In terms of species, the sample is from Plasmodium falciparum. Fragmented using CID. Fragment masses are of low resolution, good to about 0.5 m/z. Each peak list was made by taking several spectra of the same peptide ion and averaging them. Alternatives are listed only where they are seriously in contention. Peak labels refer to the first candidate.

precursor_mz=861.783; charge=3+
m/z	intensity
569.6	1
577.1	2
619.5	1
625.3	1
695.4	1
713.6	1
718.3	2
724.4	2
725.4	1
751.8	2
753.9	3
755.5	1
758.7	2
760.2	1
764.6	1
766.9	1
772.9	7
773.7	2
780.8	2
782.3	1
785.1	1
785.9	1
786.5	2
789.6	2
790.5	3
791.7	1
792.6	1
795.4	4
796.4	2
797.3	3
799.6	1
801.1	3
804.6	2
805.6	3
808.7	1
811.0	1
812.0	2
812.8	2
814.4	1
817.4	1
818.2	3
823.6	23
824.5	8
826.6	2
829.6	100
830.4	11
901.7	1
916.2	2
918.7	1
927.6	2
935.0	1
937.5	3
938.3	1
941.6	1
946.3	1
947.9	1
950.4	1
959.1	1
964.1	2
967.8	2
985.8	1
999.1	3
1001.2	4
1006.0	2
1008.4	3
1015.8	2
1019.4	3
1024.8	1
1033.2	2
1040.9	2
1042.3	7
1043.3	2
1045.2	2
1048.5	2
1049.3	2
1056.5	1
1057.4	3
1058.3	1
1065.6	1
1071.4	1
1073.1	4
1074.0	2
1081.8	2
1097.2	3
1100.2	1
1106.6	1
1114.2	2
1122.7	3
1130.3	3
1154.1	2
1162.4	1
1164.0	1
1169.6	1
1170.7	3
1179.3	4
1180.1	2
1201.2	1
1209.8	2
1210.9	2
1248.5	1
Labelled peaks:
y9 1015.8
y19 2+ 1042.3
b18 2+ 999.1
p-H3PO4 3+ 829.6
Candidate: LGYS[+79.9663]PLHQAAQQGHTDIVTLLLK
ID confidence: more likely than not
Next best: LGY[+79.9663]SPLHQAAQQGHTDIVTLLLK, less likely
Positional isomers that this scan does not fully resolve.